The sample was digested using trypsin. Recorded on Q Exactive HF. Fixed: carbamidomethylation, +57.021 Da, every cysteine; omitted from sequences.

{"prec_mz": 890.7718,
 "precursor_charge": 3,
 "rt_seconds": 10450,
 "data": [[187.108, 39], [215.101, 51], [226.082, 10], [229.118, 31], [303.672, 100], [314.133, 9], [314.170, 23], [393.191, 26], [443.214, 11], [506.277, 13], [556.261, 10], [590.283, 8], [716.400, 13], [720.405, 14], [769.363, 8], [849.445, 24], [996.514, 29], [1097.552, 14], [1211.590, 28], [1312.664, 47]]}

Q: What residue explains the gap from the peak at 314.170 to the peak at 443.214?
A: Difference 129.044, in line with glutamate (E) (residue mass 129.043).

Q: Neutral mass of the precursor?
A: 2669.294 Da, the result of (m/z minus 1.00728) times 3.

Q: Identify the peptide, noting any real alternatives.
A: DVVEFPESLENVTNTFETLLSMR (prob. 99%)

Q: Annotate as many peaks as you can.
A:
mz,ion
393.191,y3
506.277,y4
720.405,y6
849.445,y7
996.514,y8
1097.552,y9
1211.590,y10
1312.664,y11
215.101,b2
314.170,b3
443.214,b4
590.283,b5
187.108,a2
229.118,VE internal
314.133,PES internal
556.261,PESLE internal

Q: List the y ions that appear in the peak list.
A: y3, y4, y6, y7, y8, y9, y10 and y11.

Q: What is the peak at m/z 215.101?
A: That peak, m/z 215.101, is b2: the first 2 residues (DV), charge 1+.

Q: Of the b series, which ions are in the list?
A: b2, b3, b4 and b5.

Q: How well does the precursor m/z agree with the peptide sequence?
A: Taking 890.7704 as the calculated m/z, the error equals +1.5 ppm.